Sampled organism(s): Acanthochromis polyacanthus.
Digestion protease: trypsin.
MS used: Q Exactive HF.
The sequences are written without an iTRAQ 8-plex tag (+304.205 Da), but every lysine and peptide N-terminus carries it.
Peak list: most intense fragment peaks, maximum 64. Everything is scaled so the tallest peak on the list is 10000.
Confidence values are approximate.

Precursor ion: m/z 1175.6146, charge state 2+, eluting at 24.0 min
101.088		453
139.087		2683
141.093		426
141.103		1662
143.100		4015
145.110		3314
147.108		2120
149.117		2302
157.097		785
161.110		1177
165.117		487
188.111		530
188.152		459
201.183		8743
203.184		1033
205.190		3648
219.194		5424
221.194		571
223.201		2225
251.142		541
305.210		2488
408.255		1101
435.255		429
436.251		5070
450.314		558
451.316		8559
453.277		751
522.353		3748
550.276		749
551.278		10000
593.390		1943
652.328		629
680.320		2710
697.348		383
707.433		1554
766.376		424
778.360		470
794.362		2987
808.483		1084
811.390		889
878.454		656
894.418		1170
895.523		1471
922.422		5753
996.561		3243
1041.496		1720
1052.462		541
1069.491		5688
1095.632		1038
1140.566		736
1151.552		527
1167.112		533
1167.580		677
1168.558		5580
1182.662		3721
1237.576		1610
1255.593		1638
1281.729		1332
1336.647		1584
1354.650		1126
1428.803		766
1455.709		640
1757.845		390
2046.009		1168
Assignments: y1 +K at 451.316, y2 +A at 522.353, y3 +A at 593.390, y4 +N at 707.433, y5 +T at 808.483, y6 +S at 895.523, y7 +T at 996.561, y8 +V at 1095.632, y9 +S at 1182.662, y10 +V at 1281.729, y11 +F at 1428.803, b1 +M at 436.251, b2 +D at 551.278, b3 +E at 680.320, b4 +N at 794.362, b5 +Q at 922.422, b6 +F at 1069.491, b7 +V at 1168.558, b8 +S at 1255.593, b9 +V at 1354.650, b10 +T at 1455.709, b13 +STN at 1757.845, b6-NH3 at 1052.462, b8-H2O at 1237.576, b9-H2O at 1336.647, a1 at 408.255, a3 at 652.328, a6 at 1041.496, a7 at 1140.566, prec-NH3²⁺ at 1167.112, intact tag at 305.210
Rank 1: MDENQFVSVTSTNAAK
Estimated confidence: 99%
PTMs: only the fixed ones
Theoretical neutral mass: 2349.2096 Da
Precursor mass error: +2.2 ppm
Matched intensity: 61%
Backbone bonds with an ion: 15 of 15
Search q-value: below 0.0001
Species: Acanthochromis polyacanthus